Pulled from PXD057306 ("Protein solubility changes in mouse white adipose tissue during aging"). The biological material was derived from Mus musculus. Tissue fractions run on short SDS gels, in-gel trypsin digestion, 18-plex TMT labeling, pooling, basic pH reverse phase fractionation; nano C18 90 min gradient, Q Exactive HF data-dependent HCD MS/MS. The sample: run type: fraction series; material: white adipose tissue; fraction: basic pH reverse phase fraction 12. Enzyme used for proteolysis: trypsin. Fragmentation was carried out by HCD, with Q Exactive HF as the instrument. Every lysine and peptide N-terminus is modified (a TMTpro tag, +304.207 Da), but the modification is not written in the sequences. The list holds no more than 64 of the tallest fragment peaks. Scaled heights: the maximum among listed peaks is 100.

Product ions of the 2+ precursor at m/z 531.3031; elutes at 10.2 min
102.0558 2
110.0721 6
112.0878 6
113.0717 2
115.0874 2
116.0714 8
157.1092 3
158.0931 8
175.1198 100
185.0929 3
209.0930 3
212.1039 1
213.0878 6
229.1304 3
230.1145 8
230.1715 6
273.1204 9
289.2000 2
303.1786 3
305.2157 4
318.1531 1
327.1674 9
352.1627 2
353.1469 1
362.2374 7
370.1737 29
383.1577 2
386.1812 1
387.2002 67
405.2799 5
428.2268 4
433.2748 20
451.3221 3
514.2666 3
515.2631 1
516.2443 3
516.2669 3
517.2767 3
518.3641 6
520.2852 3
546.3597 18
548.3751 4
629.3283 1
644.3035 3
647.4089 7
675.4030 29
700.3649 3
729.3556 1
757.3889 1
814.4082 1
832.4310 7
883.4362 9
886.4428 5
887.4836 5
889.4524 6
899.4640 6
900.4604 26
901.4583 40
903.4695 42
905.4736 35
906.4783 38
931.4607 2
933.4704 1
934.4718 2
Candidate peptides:
  GALEPDR (prob. 95%)
Error: +7.4 ppm
Intensity explained: 52%
Backbone bonds with an ion: 5 of 6
Protein: Glutamate carboxypeptidase 2 (Folh1, O35409)
Location: 366-372
Protein's organism: Mus musculus
Assigned peaks: 102.0558 (imm E), 112.0878 (imm R-17), 157.1092 (y(1)-18), 158.0931 (y(1)-17), 175.1198 (y(1)), 185.0929 (int(PD-28)), 213.0878 (int(PD)), 273.1204 (y(2)-17), 305.2157 (cleaved tag), 362.2374 (b(1)), 370.1737 (y(3)-17), 387.2002 (y(3)), 405.2799 (a(2)), 433.2748 (b(2)), 516.2443 (y(4)), 518.3641 (a(3)), 546.3597 (b(3)), 629.3283 (y(5)), 647.4089 (a(4)), 675.4030 (b(4)), 700.3649 (y(6)), 887.4836 (b(6))